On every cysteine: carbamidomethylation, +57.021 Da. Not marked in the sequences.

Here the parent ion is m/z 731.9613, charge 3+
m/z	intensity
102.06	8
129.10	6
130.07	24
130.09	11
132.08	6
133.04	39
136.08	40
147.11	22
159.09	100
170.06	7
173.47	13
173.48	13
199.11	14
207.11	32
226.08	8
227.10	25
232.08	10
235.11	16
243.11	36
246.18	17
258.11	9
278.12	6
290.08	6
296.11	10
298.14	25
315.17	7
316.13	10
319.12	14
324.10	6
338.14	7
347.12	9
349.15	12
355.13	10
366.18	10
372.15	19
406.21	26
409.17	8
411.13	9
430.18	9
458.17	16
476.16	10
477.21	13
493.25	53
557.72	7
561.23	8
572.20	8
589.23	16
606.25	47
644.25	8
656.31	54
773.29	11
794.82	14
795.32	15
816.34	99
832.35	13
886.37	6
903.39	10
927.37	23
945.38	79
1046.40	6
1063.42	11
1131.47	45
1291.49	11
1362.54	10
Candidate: AYNQEPEACWECYSCVK, probability 0.99
Modified residues: only the fixed ones; Cleavages seen: 14 of 16; Protein: Adenylylsulphate reductase, beta subunit (aprB, Q72DT3); Location: 39-55; Organism: Nitratidesulfovibrio vulgaris
Identified fragments: 159.09 [imm. W], 816.34 [y6], 945.38 [y7], 656.31 [y5], 493.25 [y4], 606.25 [b5], 1131.47 [y8], 136.08 [imm. Y], 133.04 [imm. C(cam)], 243.11 [NQ internal], 207.11 [a2], 406.21 [y3], 227.10 [EP internal], 298.14 [PEA internal], 927.37 [y7-H2O], 147.11 [y1], 372.15 [NQE internal], 246.18 [y2], 458.17 [PEAC internal], 235.11 [b2], 589.23 [b5-NH3], 795.32 [y12++ iso1], 199.11 [EP-CO internal], 794.82 [y12++], 319.12 [CW-CO internal], 832.35 [b7], 477.21 [b4], 349.15 [b3], 1291.49 [y9], 773.29 [PEACWE internal], 1063.42 [b9], 130.09 [y1-NH3], 1362.54 [y10], 316.13 [WE internal], 476.16 [CWE internal], 903.39 [b8], 232.08 [AC internal], 296.11 [CY-CO internal], 411.13 [CYS internal], 258.11 [QE internal], 347.12 [CW internal], 102.06 [imm. E], 557.72 [y8-NH3++], 886.37 [b8-NH3], 129.10 [y1-H2O], 1046.40 [b9-NH3], 290.08 [EC internal], 278.12 [YN internal], 324.10 [CY internal]

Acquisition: The sample was obtained from Nitratidesulfovibrio vulgaris str. Hildenborough. Recorded for this sample: strain: Hildenborough DSM 644; material: whole cell pellet; treatment: no sulfamethoxazole; dose: 0 µM; medium: hydrogen, acetate, sulfate; time: day 31, late stationary phase; extract: tryptic digest of crude extract. For digestion, trypsin was used. These are HCD spectra acquired on Orbitrap Fusion.